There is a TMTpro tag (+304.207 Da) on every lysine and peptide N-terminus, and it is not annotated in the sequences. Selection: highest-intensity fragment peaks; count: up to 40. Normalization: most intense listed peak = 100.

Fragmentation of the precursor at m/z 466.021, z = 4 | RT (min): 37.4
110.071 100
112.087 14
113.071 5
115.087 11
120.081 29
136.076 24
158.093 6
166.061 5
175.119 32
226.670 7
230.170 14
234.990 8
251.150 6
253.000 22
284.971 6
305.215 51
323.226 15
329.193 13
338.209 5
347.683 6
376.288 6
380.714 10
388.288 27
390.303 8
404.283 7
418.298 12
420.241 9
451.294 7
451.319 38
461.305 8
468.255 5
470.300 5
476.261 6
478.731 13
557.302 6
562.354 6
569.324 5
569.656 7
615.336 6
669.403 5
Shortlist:
1) VRDLLAEQRFPGR: confident, 99%
Modified residues: only the fixed ones
Elemental formula: C76[13C]7H138N24[15N]2O22
Intensity explained: 34%
Source protein: Protein THEM6 (THEM6, Q8WUY1)
Fragment annotation:
305.215,cleaved tag
175.119,y1
120.081,imm. F
112.087,imm. R-NH3
329.193,y3
380.714,y6++
451.294,b5++
404.283,b1
158.093,y1-NH3
376.288,a1
615.336,y5-NH3
476.261,y4
338.209,b3++

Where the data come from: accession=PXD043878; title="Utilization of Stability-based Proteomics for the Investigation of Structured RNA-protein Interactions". Sample organism: Homo sapiens. Sample conditions: strain: LNCaP; material: nuclear lysate. enzyme=trypsin. The mass spectrometer used was Orbitrap Exploris 480, with HCD as the fragmentation method.